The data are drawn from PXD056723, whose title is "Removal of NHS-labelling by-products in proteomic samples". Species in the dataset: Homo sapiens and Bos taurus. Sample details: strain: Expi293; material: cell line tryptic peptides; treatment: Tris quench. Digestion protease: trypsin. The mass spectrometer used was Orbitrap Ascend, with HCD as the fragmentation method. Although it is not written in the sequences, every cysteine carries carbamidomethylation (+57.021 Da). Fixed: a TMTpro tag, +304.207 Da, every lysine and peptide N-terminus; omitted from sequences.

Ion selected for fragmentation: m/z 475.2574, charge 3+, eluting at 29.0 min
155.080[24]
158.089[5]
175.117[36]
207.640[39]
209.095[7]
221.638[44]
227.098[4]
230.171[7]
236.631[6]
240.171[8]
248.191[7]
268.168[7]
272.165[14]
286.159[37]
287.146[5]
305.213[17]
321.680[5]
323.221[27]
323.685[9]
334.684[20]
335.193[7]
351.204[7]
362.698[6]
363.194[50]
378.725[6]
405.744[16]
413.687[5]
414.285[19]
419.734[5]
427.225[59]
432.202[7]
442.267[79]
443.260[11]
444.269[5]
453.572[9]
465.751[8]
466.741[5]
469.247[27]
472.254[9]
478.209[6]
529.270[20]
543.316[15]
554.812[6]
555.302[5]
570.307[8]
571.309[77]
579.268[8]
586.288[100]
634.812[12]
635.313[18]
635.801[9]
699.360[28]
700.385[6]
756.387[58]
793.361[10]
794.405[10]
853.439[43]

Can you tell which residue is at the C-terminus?
Arginine (R).

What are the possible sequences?
* HEPGLGGPAER (prob. 0.99)

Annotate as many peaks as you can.
586.288 y6
442.267 b1
571.309 b2
427.225 y9^2+
756.387 y8
363.194 b4^2+
221.638 b1^2+
853.439 y9
286.159 b2^2+
175.117 y1
699.360 y7
469.247 p-18^3+
155.080 int(PG)
529.270 y5
334.684 b3^2+
305.213 intact tag
543.316 a2
472.254 y4
236.631 y4^2+
158.089 y1-17
419.734 b5^2+

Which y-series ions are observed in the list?
y1, y4, y5, y6, y7, y8 and y9.

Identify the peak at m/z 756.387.
The annotation at m/z 756.387 is y8, which stands for the last 8 residues (GLGGPAER), charge 1+.

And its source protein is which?
Telomeric repeat-binding factor 2 (TERF2, Q15554, Homo sapiens), residues 73 to 83.

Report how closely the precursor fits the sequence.
We calculate m/z 475.2586, so the error is -2.6 ppm.